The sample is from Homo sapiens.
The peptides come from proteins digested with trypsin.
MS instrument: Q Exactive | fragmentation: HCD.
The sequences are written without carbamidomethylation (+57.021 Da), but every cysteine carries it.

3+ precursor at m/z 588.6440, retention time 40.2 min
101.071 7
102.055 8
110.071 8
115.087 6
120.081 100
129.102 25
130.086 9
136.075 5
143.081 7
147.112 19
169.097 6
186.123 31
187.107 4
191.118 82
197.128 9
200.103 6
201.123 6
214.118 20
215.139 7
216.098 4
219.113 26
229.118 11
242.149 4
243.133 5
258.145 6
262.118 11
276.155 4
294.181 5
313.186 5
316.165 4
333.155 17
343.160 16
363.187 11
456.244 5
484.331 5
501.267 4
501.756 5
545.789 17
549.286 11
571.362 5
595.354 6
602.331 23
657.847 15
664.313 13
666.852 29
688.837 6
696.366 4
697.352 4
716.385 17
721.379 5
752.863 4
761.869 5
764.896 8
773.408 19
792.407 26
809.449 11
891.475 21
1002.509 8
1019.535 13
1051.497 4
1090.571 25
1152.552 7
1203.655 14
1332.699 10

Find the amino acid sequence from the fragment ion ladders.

Given a precursor m/z of 588.6440 and a charge of 3+, the neutral mass equals 1762.910 Da.

We read the y series from the C-terminus, starting from water plus a proton (19.018):
y1 147.112: +128.094 = K
y2 276.155: +129.043 = E
y3 363.187: +87.032 = S
y 549.286: +186.099 = perhaps W, or S + V (order unknown)
y 664.313: +115.027 = D
y 792.407: +128.094 = K
y 891.475: +99.068 = V
y 1019.535: +128.060 = Q
y 1090.571: +71.036 = A
y 1203.655: +113.084 = L/I
y 1332.699: +129.044 = E
What is left from the last y ion to MH+: 431.22 = a gap (residues unknown)

With a proton (1.007) as the starting point, the b ladder from the N-terminus reads:
b2 219.113: +218.106 = perhaps A + F (order unknown)
b3 333.155: +114.042 = N

Between the cleavages of b 333.155 and y 1332.699, by the precursor mass: 99.07 = V

Combined: <gap 218.106>NVELAQVKD<gap 186.099>SEK. These steps give only the mass of each gap. L stands for leucine or isoleucine, which have the same mass.

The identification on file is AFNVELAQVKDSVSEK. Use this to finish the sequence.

- AF: calculated 218.106, observed 218.106
- SV: calculated 186.100, observed 186.099
Peptide mass: 1762.910 Da (calculated).

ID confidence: 0.99
Peak identities: [(147.11, "y1"), (276.16, "y2"), (363.19, "y3"), (549.29, "y5"), (664.31, "y6"), (792.41, "y7"), (891.48, "y8"), (1019.54, "y9"), (1090.57, "y10"), (545.79, "y10^2"), (1203.66, "y11"), (602.33, "y11^2"), (1332.70, "y12"), (666.85, "y12^2"), (716.39, "y13^2"), (773.41, "y14^2"), (219.11, "b2"), (333.16, "b3"), (129.10, "y1-H2O"), (130.09, "y1-NH3"), (258.15, "y2-H2O"), (1002.51, "y9-NH3"), (501.27, "y9-H2O^2"), (501.76, "y9-NH3^2"), (657.85, "y12-H2O^2"), (764.90, "y14-NH3^2"), (191.12, "a2"), (169.10, "int. SV-H2O"), (186.12, "int. NV-CO"), (187.11, "int. SV"), (200.10, "int. AQ"), (201.12, "int. VE-CO"), (214.12, "int. NV"), (215.14, "int. EL-CO"), (229.12, "int. VE"), (243.13, "int. EL"), (262.12, "int. FN"), (313.19, "int. LAQ"), (343.16, "int. NVE"), (456.24, "int. NVEL"), (101.07, "immonium Q"), (102.06, "immonium E"), (120.08, "immonium F")]